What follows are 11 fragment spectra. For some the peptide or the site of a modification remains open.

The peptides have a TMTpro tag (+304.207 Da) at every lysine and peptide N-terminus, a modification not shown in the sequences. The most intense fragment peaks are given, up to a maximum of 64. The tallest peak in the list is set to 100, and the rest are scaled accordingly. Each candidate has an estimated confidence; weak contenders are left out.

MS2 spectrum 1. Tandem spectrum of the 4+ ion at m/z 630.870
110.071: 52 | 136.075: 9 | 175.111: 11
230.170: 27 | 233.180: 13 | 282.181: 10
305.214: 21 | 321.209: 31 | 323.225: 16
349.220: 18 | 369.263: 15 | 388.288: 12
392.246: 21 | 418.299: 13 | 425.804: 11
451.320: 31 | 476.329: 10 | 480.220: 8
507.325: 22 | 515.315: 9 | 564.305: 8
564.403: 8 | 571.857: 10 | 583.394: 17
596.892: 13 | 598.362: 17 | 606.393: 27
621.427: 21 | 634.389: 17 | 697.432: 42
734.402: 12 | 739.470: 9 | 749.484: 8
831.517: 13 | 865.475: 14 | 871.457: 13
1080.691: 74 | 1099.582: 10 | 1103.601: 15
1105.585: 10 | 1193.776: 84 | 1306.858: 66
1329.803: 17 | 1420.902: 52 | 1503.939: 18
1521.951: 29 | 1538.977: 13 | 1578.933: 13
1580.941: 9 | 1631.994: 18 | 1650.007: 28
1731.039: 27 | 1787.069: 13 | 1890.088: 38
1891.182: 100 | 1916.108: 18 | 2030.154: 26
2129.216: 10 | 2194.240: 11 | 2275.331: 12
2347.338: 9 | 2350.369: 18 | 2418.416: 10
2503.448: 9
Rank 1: not identified

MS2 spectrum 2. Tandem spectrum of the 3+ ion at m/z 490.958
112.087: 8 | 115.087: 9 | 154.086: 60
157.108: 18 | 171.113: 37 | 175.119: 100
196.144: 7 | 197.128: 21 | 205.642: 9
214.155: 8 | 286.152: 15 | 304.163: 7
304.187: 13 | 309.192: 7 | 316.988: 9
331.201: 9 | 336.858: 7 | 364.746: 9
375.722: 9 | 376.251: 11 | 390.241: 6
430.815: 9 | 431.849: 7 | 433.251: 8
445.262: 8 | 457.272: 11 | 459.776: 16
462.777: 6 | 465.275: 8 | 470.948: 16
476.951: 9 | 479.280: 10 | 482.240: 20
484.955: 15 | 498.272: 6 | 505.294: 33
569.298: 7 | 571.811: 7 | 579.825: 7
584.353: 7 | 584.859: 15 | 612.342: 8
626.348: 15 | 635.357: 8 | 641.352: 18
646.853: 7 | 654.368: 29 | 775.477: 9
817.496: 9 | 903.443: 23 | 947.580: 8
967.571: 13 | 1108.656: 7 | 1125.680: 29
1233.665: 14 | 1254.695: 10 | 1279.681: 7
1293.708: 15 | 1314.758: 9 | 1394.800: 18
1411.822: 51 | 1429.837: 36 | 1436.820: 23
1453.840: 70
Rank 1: AERRPPRER (85%)
Protein: SERPINE1 mRNA-binding protein 1 (Serbp1, Q9CY58)
Residues: 128-136
Stretches of unproven order: P5-R7
Matched peaks:
y1 175.12
y2 304.16
y5 654.37
b1 376.25
b2 505.29
b3^2 331.20
b4 817.50
b7^2 584.35
y1-18 157.11
y2-18 286.15
prec-18^3 484.96
imm R-17 112.09

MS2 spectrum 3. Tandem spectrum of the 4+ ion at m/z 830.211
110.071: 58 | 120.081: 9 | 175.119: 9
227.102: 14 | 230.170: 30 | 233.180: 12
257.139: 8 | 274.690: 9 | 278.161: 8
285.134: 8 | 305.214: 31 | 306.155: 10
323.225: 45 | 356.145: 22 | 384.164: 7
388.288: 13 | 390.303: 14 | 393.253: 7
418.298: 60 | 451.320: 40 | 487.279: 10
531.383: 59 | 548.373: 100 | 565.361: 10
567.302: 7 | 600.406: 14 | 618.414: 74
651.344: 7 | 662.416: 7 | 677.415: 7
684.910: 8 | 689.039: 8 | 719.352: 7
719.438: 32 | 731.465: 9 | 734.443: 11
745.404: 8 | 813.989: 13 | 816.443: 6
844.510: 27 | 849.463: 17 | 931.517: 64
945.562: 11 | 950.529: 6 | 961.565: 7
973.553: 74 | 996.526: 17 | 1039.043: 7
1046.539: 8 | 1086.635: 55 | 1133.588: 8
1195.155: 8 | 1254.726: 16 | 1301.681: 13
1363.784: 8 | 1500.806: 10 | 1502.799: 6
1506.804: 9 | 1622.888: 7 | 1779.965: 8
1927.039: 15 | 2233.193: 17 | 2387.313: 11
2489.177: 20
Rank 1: none found

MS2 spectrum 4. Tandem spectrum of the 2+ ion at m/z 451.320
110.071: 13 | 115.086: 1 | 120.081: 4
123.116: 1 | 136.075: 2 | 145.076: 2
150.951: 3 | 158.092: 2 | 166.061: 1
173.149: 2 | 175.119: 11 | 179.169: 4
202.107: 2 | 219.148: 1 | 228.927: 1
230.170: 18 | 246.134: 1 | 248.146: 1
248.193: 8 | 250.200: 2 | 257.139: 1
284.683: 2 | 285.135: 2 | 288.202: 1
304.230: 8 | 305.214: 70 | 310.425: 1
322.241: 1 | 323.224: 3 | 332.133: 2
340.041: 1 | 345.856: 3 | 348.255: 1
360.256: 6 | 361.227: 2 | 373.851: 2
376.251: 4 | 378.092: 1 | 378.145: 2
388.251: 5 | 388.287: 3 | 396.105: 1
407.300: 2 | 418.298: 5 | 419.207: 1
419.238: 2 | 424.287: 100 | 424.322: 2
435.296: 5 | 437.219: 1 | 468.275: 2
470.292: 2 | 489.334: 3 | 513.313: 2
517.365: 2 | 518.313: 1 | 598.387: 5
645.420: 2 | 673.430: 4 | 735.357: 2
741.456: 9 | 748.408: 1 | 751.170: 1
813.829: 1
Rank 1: none found

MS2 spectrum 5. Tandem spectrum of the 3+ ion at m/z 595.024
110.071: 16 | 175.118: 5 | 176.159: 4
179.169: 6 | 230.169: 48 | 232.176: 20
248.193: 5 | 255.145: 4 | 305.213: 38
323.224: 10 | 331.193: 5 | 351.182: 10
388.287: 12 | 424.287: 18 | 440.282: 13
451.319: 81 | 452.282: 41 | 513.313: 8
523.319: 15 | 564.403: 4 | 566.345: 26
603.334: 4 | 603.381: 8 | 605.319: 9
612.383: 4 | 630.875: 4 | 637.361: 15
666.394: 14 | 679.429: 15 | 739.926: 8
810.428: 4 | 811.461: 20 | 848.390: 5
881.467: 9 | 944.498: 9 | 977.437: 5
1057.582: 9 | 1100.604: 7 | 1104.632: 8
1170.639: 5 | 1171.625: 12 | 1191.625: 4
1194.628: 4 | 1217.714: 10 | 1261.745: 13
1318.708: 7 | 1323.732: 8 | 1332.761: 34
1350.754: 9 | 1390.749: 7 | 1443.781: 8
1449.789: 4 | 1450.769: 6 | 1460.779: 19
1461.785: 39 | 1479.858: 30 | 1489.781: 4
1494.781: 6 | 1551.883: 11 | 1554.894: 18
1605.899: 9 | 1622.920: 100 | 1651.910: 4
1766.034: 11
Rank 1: unidentified

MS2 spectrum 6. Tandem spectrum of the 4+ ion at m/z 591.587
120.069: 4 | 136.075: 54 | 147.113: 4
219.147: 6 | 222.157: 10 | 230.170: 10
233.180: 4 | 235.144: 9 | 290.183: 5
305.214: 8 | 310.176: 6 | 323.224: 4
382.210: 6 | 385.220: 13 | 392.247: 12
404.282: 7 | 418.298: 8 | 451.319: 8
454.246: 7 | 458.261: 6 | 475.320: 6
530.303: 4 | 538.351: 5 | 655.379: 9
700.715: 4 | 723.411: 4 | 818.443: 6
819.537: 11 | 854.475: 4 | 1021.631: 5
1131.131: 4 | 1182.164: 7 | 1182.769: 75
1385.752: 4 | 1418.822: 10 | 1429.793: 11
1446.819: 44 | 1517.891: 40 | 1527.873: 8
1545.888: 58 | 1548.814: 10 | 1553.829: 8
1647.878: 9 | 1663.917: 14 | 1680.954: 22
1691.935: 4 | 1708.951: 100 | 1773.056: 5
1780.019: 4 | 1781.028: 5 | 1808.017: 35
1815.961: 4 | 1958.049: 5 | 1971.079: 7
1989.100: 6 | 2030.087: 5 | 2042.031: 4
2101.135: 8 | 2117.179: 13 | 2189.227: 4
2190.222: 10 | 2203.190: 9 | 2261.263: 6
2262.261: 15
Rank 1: not identified

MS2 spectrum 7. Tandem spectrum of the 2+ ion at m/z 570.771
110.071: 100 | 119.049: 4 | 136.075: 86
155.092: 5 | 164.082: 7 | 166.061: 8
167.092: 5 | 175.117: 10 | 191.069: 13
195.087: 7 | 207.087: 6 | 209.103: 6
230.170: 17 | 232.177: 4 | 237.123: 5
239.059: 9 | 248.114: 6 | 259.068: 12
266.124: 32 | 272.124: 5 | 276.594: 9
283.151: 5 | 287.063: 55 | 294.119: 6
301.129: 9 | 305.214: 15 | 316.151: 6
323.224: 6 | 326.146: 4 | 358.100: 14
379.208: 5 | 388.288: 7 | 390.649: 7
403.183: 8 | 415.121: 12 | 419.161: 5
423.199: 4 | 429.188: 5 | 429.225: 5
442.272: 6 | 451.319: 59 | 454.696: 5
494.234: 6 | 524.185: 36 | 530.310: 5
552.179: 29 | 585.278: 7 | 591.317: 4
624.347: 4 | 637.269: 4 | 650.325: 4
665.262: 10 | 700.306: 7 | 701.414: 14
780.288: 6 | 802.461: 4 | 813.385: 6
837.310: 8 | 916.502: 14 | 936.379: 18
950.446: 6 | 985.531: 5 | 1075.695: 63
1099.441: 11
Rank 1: no confident match

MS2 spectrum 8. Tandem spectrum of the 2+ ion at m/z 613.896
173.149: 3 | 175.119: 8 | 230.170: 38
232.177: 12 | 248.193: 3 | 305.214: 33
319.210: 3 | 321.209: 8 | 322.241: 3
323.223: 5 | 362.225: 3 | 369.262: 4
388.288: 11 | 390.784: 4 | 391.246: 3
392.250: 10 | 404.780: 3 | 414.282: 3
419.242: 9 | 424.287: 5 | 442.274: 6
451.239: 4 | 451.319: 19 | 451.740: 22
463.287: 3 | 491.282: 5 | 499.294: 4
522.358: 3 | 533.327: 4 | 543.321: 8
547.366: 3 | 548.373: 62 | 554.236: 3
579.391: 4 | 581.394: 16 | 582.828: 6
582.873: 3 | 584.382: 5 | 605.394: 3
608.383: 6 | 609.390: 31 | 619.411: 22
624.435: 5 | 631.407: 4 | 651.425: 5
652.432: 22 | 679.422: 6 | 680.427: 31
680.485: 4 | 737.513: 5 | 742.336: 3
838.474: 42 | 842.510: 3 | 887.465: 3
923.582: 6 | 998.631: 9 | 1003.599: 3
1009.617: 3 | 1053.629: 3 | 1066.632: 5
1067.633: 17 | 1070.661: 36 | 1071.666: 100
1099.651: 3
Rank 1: no confident match

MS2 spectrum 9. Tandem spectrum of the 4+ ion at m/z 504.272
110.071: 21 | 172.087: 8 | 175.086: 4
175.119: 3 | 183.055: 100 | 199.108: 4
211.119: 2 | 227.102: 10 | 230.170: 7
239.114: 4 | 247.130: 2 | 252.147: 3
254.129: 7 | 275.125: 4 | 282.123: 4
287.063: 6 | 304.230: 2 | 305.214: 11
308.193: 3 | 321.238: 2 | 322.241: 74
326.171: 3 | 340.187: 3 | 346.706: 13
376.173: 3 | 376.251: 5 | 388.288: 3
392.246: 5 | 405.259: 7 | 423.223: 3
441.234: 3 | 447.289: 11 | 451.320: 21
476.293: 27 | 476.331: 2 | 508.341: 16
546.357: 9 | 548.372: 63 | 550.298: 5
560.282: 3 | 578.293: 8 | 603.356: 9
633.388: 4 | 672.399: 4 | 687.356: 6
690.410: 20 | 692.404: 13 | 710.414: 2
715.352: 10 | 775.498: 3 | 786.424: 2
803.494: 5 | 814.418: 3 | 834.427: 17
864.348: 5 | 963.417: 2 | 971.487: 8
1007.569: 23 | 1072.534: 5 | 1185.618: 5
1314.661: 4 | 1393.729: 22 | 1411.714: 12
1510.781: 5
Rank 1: no confident match

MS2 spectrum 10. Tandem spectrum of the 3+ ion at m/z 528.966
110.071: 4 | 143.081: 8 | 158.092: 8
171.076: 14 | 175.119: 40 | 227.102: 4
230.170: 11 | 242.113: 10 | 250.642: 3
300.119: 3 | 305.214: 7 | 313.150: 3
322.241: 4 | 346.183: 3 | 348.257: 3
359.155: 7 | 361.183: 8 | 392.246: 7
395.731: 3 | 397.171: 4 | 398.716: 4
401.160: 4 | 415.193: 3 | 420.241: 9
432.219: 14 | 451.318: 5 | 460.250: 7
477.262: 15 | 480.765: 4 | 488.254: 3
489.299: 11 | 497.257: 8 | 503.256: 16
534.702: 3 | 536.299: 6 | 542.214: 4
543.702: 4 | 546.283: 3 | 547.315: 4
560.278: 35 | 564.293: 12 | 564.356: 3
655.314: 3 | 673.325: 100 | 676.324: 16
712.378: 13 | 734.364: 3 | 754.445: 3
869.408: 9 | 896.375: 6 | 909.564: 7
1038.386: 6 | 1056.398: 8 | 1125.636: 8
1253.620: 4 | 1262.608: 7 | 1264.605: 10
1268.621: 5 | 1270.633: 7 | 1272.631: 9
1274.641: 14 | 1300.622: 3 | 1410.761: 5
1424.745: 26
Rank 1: GKDSELGDR (30%)
Matched peaks:
y1 175.12
y4 460.25
y6 676.32
b3 909.56
b5 1125.64
b8 1410.76
y1-17 158.09
tag ion 305.21

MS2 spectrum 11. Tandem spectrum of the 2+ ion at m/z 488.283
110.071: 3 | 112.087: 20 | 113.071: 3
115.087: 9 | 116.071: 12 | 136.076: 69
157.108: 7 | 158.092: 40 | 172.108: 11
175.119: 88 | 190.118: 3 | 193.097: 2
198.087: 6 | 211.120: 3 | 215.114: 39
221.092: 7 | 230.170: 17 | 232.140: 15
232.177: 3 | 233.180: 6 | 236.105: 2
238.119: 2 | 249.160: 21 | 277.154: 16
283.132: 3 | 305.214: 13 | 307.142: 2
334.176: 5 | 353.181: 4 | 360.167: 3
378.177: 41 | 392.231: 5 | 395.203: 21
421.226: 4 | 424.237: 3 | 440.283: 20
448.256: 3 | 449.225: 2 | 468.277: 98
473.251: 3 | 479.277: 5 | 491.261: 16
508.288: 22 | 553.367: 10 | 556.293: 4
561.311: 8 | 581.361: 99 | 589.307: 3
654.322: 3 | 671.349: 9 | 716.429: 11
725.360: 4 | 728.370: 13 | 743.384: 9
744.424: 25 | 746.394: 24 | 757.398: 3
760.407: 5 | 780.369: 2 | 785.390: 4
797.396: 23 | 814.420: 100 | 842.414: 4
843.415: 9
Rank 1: none found

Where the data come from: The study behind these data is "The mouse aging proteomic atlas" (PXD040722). Sample source (organism): Mus musculus. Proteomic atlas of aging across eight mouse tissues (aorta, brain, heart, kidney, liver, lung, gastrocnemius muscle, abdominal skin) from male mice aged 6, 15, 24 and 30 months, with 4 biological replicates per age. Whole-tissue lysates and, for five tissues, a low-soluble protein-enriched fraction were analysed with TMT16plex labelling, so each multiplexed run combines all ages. Digestion enzyme: trypsin. Mass spectrometer: Orbitrap Fusion Lumos.